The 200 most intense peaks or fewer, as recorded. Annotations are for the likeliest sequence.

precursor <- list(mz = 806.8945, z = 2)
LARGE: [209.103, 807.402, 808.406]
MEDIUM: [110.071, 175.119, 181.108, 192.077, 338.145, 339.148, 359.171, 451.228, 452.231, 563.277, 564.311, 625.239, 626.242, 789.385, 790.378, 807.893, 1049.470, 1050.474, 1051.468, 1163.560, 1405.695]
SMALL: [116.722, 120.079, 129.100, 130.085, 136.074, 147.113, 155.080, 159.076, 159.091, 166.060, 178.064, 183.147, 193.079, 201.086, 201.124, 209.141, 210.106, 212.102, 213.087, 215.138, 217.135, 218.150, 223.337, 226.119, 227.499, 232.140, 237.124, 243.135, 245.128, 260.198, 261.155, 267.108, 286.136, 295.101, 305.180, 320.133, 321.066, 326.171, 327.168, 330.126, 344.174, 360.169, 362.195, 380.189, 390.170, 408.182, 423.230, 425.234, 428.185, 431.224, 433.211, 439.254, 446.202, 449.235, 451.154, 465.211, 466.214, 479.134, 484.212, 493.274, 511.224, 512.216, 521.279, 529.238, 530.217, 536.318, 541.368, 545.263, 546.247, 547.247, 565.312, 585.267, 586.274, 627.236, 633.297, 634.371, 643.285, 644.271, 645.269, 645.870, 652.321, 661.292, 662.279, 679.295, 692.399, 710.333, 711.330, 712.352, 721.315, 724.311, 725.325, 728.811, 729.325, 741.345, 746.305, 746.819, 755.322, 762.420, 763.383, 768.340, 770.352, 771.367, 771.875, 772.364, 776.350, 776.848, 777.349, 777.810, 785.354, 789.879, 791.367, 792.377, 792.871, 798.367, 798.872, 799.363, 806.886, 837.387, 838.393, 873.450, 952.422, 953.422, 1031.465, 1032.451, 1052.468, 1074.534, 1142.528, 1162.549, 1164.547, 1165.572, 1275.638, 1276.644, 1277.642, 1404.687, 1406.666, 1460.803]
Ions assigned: 147.113: y1, 218.150: y2, 305.180: y3, 465.211: y4, 625.239: y5, 724.311: y6, 837.387: y7, 952.422: y8, 1049.470: y9, 1162.549: y10, 1275.638: y11, 1404.687: y12, 771.367: y13++, 209.103: b2, 338.145: b3, 451.228: b4, 564.311: b5, 129.100: y1-H2O, 130.085: y1-NH3, 201.124: y2-NH3, 1031.465: y9-H2O, 1032.451: y9-NH3, 320.133: b3-H2O, 433.211: b4-H2O, 181.108: a2, 423.230: a4, 536.318: a5, 798.367: prec-NH3++, 806.886: prec++, 159.076: internal SA, 213.087: internal PD, 215.138: internal EI-CO, 243.135: internal EI, 267.108: internal HE, 321.066: internal C(cam)C(cam), 326.171: internal LPD, 380.189: internal HEI, 439.254: internal ILPD, 479.134: internal C(cam)C(cam)SA, 493.274: internal HEIL, 585.267: internal PDLVC(cam), 110.071: H immonium, 210.106: b2 iso1, 339.148: b3 iso1, 452.231: b4 iso1, 466.214: y4 iso1, 565.312: b5 iso1, 586.274: internal PDLVC(cam) iso1, 626.242: y5 iso1, 771.875: y13++ iso1, 798.872: prec-NH3++ iso1, 838.393: y7 iso1, 953.422: y8 iso1
Best match: AHEILPDLVC(cam)C(cam)SAK - 0.99
Mods: carbamidomethylation on C10 and carbamidomethylation on C11 | Intensity explained: 36% | Backbone bonds with an ion: 13 of 13 | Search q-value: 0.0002 | Protein match: T-complex protein 1 subunit theta (CCT8, Q3ZCI9)

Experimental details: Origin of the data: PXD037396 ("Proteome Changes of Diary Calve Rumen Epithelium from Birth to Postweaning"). Sample from Bos taurus. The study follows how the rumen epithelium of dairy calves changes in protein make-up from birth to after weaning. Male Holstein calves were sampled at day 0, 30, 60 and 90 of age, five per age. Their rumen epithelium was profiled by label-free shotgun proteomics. The sample: strain: Holstein; material: rumen epithelium. Digest: trypsin. The instrument was Q Exactive HF, and the fragmentation method was HCD.